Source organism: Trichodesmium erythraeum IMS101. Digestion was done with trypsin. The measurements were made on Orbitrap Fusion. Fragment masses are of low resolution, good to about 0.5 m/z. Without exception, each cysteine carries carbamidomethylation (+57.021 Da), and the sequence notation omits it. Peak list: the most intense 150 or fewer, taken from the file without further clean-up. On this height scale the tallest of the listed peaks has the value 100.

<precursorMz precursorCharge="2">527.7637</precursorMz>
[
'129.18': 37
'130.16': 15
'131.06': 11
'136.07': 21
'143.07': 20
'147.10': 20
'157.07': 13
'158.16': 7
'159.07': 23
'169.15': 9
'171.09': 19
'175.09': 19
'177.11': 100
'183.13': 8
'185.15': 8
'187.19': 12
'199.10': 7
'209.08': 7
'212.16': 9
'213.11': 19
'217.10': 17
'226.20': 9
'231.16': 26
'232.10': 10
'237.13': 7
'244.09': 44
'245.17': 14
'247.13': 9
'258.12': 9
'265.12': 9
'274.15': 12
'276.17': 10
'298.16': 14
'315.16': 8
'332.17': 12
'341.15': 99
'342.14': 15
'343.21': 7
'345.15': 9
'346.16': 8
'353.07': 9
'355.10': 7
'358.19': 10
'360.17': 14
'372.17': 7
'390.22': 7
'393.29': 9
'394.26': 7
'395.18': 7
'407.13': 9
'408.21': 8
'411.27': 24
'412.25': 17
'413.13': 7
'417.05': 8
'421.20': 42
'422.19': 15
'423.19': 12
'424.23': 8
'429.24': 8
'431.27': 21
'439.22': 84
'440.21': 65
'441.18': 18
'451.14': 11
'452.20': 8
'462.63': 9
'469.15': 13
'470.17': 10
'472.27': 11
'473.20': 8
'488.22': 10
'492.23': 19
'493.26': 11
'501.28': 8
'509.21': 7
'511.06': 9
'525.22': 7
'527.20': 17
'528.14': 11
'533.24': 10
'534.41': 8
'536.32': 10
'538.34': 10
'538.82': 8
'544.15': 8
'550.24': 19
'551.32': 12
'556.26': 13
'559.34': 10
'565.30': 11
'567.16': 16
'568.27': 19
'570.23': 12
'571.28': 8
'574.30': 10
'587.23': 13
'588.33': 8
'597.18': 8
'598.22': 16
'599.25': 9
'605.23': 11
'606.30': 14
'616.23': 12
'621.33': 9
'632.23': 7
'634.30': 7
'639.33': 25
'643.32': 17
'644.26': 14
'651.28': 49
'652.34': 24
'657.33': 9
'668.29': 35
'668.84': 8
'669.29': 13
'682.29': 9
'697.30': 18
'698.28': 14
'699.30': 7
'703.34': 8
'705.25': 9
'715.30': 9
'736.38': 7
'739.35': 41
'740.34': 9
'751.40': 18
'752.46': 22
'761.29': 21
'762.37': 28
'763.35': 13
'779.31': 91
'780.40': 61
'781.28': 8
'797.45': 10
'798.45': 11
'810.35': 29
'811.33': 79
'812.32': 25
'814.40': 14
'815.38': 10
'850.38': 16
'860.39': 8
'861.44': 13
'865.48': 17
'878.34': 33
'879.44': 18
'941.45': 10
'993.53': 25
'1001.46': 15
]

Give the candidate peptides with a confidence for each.
KYFPDQVSA (99%)

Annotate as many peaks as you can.
177.11	y2
779.31	b6
439.22	b3
651.28	b5
421.20	b3-H2O
878.34	b7
762.37	b6-NH3
652.34	b5 13C
411.27	a3
159.07	y2-H2O
136.07	Imm-Y
879.44	b7 13C
763.35	y7
274.15	b2-H2O
616.23	y6
536.32	b4
276.17	y3
258.12	y3-H2O
860.39	b7-H2O
501.28	y5-H2O
634.30	b5-NH3

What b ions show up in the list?
b3, b4, b5, b6 and b7.